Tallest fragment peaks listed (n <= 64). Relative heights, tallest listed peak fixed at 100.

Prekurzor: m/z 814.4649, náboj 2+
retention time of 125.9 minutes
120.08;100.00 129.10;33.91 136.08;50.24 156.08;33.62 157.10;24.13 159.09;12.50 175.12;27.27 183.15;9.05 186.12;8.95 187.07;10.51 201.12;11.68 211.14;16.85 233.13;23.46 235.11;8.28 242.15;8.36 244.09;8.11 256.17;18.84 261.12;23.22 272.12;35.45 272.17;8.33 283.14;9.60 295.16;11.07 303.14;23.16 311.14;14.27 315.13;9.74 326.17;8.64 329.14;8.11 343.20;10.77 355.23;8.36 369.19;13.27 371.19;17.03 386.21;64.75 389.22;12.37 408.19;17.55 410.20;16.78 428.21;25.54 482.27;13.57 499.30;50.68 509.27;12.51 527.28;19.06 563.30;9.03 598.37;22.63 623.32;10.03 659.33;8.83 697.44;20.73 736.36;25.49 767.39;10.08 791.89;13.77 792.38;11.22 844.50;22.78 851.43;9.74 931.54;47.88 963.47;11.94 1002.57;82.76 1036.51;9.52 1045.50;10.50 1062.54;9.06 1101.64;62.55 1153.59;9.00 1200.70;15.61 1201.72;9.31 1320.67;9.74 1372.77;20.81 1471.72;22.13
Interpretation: GVVGDVVASFVVLPNR [0.99]
PTMs: none | Formula: C74H122N20O21 | Calculated mass: 1626.9093 Da | Error: +3.6 ppm | Cleavages seen: 11 of 15 | Precursor neutral mass: 1626.915 Da
Peak annotations: 175.12 (y1+), 386.21 (y3+), 499.30 (y4+), 697.44 (y6+), 844.50 (y7+), 931.54 (y8+), 1002.57 (y9+), 1101.64 (y10+), 1200.70 (y11+), 1372.77 (y13+), 157.10 (b2+), 256.17 (b3+), 428.21 (b5+), 527.28 (b6+), 369.19 (y3-NH3+), 410.20 (b5-H2O+), 509.27 (b6-H2O+), 129.10 (a2+), 183.15 (int. LP-CO), 211.14 (int. LP), 235.11 (int. SF), 272.12 (int. VGD), 371.19 (int. VVGD), 120.08 (imm F)

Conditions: Sample origin: Nematostella vectensis. Proteolytic enzyme: trypsin. The instrument was Q Exactive, and the fragmentation method was HCD.